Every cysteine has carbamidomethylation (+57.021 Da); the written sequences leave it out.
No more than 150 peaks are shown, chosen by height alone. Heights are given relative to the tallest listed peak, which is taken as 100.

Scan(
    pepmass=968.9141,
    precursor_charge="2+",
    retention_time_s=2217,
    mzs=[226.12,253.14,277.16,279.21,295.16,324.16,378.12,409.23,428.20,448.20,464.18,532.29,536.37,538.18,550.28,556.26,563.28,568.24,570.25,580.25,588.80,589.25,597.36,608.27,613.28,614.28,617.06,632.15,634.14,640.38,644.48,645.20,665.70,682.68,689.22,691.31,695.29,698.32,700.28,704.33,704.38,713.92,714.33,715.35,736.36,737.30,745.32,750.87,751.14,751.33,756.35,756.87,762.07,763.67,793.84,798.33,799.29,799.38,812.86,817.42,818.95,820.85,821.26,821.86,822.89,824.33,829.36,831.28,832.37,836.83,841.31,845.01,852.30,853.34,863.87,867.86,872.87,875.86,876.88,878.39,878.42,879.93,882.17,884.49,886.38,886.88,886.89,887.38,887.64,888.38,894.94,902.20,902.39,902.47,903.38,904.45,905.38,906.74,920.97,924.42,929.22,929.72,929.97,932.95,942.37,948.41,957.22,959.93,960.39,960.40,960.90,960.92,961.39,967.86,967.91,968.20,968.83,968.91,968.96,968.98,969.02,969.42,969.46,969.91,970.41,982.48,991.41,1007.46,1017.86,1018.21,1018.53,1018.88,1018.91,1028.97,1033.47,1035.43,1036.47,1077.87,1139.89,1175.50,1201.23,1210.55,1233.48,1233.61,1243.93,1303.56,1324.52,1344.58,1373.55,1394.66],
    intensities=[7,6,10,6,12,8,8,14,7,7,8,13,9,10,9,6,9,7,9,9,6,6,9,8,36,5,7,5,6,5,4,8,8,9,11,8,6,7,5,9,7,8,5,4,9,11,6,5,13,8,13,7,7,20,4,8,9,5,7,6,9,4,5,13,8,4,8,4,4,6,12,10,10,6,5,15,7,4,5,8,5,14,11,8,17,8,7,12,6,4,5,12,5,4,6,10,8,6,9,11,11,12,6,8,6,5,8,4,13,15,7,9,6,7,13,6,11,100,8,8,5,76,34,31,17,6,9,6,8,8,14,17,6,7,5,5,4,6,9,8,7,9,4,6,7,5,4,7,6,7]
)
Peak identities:
295.16,y2 +EF
409.23,y3 +N
556.26,y4 +F
613.28,y5 +G
902.20,y8 +GTM
817.42,b7
948.41,b8 +M
1035.43,b9 +S
1324.52,b12 +GTM
821.86,b15++ +GFN
886.38,b16++ +E
1175.50,b11-H2O
959.93,precursor-H2O++
614.28,y5 iso1
1036.47,b9 iso1
Candidate: VSMLDRDMSGTMGFNEF
Confidence: 98%
Calculated monoisotopic mass: 1935.8165 Da; Explained intensity: 11%; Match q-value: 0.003; From protein: Sorcin (SRI, P30626); Protein positions: 79-95; Protein's organism: Homo sapiens; Precursor neutral mass: 1935.814 Da; Cleavage: one end was not made by the enzyme

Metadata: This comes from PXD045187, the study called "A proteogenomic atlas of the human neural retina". Sample origin: Homo sapiens. Sample details: material: neural retina; clinical group: healthy (no visual impairment). Cleavage enzyme: chymotrypsin. For these measurements the instrument was timsTOF Pro 2. The fragment scans are low resolution (about ±0.5 m/z).